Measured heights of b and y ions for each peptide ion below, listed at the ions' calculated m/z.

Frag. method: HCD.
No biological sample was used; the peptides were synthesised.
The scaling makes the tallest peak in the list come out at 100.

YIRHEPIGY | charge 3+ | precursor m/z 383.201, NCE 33
182.081 40 y(1)
239.103 12 y(2)
285.661 9 b(4)(2+)
350.182 26 b(5)(2+)
398.709 100 b(6)(2+)
433.256 19 b(3)
455.251 1 b(7)(2+)
483.761 2 b(8)(2+)
570.315 32 b(4)
699.357 53 b(5)
796.410 2 b(6)

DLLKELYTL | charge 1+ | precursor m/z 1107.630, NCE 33
229.118 67 b(2)
233.150 4 y(2)
342.202 40 b(3)
396.213 2 y(3)
470.297 17 b(4)
599.340 100 b(5)
638.340 1 y(5)
712.424 56 b(6)
766.435 17 y(6)
875.487 18 b(7)
879.519 3 y(7)
976.535 7 b(8)
992.603 1 y(8)

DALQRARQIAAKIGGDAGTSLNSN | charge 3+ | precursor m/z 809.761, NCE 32
133.061 26 y(1)
187.071 4 b(2)
220.093 48 y(2)
300.155 2 b(3)
334.136 30 y(3)
406.230 5 b(7)(2+)
447.220 7 y(4)
470.260 4 b(8)(2+)
526.802 4 b(9)(2+)
534.252 5 y(5)
562.320 9 b(10)(2+)
597.839 15 b(11)(2+)
655.352 70 b(6)
661.886 44 b(12)(2+)
718.428 26 b(13)(2+)
746.939 12 b(14)(2+)
775.450 20 b(15)(2+)
832.963 100 b(16)(2+)
868.482 27 b(17)(2+)
896.992 34 b(18)(2+)
939.512 7 b(8)
947.516 22 b(19)(2+)
991.032 41 b(20)(2+)
1047.574 60 b(21)(2+)
1104.596 45 b(22)(2+)

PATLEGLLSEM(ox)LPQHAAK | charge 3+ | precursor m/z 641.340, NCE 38
145.097 1 y(3)(2+)
147.113 17 y(1)
169.097 39 b(2)
218.150 11 y(2)
270.145 30 b(3)
289.187 14 y(3)
326.182 11 y(6)(2+)
382.724 1 y(7)(2+)
383.229 6 b(4)
426.246 31 y(4)
512.271 12 b(5)
554.305 7 y(5)
564.279 7 y(10)(2+)
569.293 19 b(6)
620.821 2 y(11)(2+)
651.357 100 y(6)
682.377 21 b(7)
705.874 2 y(13)(2+)
764.441 15 y(7)
770.395 2 y(14)(2+)
795.461 7 b(8)
882.493 2 b(9)
911.477 9 y(8)
1011.536 3 b(10)
1040.519 4 y(9)
1127.551 12 y(10)
1240.635 5 y(11)

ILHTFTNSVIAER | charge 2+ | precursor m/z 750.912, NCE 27
175.119 7 y(1)
227.175 2 b(2)
364.234 31 b(3)
375.199 4 y(3)
465.282 9 b(4)
488.283 4 y(4)
587.351 2 y(5)
612.350 4 b(5)
637.828 100 y(11)(2+)
674.383 4 y(6)
694.370 11 y(12)(2+)
713.398 2 b(6)
788.426 8 y(7)
889.474 20 y(8)
914.473 1 b(8)
1013.541 1 b(9)
1036.542 34 y(9)
1137.590 52 y(10)
1274.649 9 y(11)

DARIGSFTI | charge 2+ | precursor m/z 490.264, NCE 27
132.102 53 y(1)
187.071 2 b(2)
233.150 46 y(2)
300.659 1 b(6)(2+)
343.172 9 b(3)
374.193 3 b(7)(2+)
380.218 1 y(3)
424.717 22 b(8)(2+)
456.257 5 b(4)
513.278 6 b(5)
600.310 24 b(6)
637.356 1 y(6)
747.378 100 b(7)
793.457 4 y(7)
848.426 81 b(8)

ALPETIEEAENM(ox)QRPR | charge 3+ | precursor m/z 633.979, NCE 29
175.119 1 y(1)
185.128 18 b(2)
272.172 5 y(2)
278.669 1 y(4)(2+)
282.181 1 b(3)
352.187 1 y(5)(2+)
409.208 5 y(6)(2+)
428.273 1 y(3)
473.730 2 y(7)(2+)
509.248 9 y(8)(2+)
512.271 1 b(5)
556.331 1 y(4)
573.770 14 y(9)(2+)
638.291 30 y(10)(2+)
694.833 21 y(11)(2+)
703.367 1 y(5)
745.357 87 y(12)(2+)
754.398 1 b(7)
809.878 36 y(13)(2+)
814.883 1 b(14)(2+)
817.410 2 y(6)
858.404 100 y(14)(2+)
883.441 1 b(8)
946.452 1 y(7)

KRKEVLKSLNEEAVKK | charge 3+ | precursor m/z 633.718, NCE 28
147.113 58 y(1)
275.208 23 y(2)
377.750 15 b(6)(2+)
441.798 67 b(7)(2+)
445.313 9 y(4)
485.314 18 b(8)(2+)
509.282 8 y(9)(2+)
541.856 28 b(9)(2+)
573.330 9 y(10)(2+)
598.877 13 b(10)(2+)
663.399 11 b(11)(2+)
703.398 8 y(6)
727.920 10 b(12)(2+)
754.493 21 b(6)
763.438 40 b(13)(2+)
812.973 100 b(14)(2+)
817.441 22 y(7)
877.020 57 b(15)(2+)
886.025 9 y(15)(2+)
930.525 12 y(8)
1017.557 38 y(9)

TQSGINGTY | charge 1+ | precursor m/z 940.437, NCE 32
182.081 17 y(1)
230.114 100 b(2)
283.129 8 y(2)
317.146 29 b(3)
374.167 58 b(4)
487.251 22 b(5)
601.294 11 b(6)
711.331 11 y(7)

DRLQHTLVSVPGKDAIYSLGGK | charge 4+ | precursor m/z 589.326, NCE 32
147.113 9 y(1)
204.134 11 y(2)
261.156 27 y(3)
312.671 2 y(6)(2+)
325.672 30 b(5)(2+)
374.240 12 y(4)
376.196 81 b(6)(2+)
385.219 2 b(3)
402.556 1 y(12)(3+)
432.738 44 b(7)(2+)
461.272 26 y(5)
482.272 35 b(8)(2+)
513.278 28 b(4)
516.283 15 b(14)(3+)
525.788 34 b(9)(2+)
526.293 26 y(10)(2+)
535.307 2 y(16)(3+)
539.962 8 b(15)(3+)
554.803 6 y(11)(2+)
568.989 2 y(17)(3+)
575.322 6 b(10)(2+)
603.330 100 y(12)(2+)
624.335 67 y(6)
650.337 24 b(5)
652.359 7 b(12)(2+)
652.864 11 y(13)(2+)
696.380 11 y(14)(2+)
737.419 26 y(7)
745.914 21 y(15)(2+)
751.385 6 b(6)
773.920 4 b(14)(2+)
802.456 8 y(16)(2+)
808.456 26 y(8)
809.439 15 b(15)(2+)
852.980 4 y(17)(2+)
864.469 6 b(7)
865.981 2 b(16)(2+)
923.483 34 y(9)
963.537 3 b(8)
1050.569 3 b(9)
1051.578 3 y(10)
1108.600 6 y(11)
1149.637 10 b(10)
1205.652 21 y(12)

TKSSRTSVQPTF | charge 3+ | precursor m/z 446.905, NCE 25
166.086 58 y(1)
230.150 10 b(2)
267.134 9 y(2)
364.187 16 y(3)
374.701 2 b(7)(2+)
424.235 16 b(8)(2+)
488.265 100 b(9)(2+)
536.791 14 b(10)(2+)
587.315 36 b(11)(2+)
748.395 3 b(7)
847.463 9 b(8)
975.522 15 b(9)